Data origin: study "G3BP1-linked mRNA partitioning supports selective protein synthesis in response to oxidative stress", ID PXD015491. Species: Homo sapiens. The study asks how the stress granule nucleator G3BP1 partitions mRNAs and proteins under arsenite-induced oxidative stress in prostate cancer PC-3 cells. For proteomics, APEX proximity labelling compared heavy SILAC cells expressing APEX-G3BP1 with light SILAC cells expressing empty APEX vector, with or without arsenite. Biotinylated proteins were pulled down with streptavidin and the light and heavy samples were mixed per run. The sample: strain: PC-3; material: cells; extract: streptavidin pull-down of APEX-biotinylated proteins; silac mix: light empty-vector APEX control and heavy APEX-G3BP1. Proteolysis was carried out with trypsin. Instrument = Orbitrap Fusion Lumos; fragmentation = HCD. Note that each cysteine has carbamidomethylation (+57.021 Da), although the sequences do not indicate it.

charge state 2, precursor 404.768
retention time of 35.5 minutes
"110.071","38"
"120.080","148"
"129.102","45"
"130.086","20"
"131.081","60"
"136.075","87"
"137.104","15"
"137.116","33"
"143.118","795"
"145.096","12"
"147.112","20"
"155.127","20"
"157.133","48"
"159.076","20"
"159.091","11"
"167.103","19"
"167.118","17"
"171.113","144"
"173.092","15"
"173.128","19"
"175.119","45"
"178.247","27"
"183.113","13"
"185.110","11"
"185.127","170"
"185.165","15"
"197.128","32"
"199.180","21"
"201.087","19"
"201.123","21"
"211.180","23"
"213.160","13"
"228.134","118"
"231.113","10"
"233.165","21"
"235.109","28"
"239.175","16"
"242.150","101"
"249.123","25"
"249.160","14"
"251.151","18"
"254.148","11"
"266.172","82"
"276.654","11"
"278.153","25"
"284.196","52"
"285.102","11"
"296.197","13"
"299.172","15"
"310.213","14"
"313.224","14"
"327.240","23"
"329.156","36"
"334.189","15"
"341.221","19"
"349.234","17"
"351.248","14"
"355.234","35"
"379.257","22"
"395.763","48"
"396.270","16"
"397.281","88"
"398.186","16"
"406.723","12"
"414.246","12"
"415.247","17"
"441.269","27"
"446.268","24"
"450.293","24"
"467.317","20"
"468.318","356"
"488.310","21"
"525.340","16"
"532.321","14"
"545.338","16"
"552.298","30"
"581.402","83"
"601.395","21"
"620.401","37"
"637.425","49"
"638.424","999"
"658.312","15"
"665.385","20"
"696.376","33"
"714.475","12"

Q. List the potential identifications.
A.
1. GIGLAIVR[+10.0083] 0.99

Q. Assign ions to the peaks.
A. 143.118: a(2); 167.118: y(1)-H2O; 171.113: b(2); 185.127: y(1); 185.165: int(IV-CO); 213.160: int(IV); 228.134: b(3); 242.150: int(GLA); 284.196: y(2); 313.224: a(4); 341.221: b(4); 355.234: int(IGLA); 395.763: parent-H2O 2+; 397.281: y(3); 468.318: y(4); 525.340: b(6); 581.402: y(5); 638.424: y(6)

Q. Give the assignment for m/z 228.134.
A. The signal at m/z 228.134 corresponds to b(3), namely the first 3 residues (GIG), charge 1+.